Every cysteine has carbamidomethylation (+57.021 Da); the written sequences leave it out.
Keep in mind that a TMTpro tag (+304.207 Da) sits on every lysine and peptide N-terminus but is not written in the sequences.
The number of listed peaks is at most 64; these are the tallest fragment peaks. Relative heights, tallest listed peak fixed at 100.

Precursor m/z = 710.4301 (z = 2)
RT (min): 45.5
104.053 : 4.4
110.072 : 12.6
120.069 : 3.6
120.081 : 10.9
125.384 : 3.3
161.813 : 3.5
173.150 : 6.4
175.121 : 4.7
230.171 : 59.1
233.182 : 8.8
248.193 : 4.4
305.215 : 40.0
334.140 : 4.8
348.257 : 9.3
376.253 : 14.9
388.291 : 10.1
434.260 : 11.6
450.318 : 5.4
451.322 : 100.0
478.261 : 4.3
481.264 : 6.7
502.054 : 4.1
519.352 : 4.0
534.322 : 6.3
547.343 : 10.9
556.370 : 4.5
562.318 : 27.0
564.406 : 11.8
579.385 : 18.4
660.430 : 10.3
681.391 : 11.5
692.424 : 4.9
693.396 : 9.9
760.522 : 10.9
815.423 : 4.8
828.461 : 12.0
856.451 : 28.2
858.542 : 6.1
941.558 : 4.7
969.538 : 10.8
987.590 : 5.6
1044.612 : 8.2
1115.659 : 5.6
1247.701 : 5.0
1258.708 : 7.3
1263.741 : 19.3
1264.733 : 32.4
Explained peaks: {"120.081": "imm(F)", "305.215": "cleaved tag", "334.140": "int(GEF)", "348.257": "a1", "376.253": "b1", "451.322": "y1", "534.322": "a3", "562.318": "b3", "564.406": "y2", "828.461": "a5", "856.451": "b5", "858.542": "y4", "969.538": "b6", "987.590": "y5", "1044.612": "y6"}
What it could be:
1. AGEFFLK (very high)
Modifications: only the fixed ones; Chemical formula: C56[13C]14H108N10[15N]4O16; Calculated monoisotopic mass: 1418.8419 Da; Mass error: +2.6 ppm; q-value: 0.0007; Protein: Lipoyl synthase, mitochondrial (Lias, Q99M04); Residues: 354-360; Taxon: Mus musculus

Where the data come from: Origin (species): Mus musculus. Recorded for this sample: material: medial prefrontal cortex. enzyme=trypsin. The measurements were made on Orbitrap Fusion Lumos.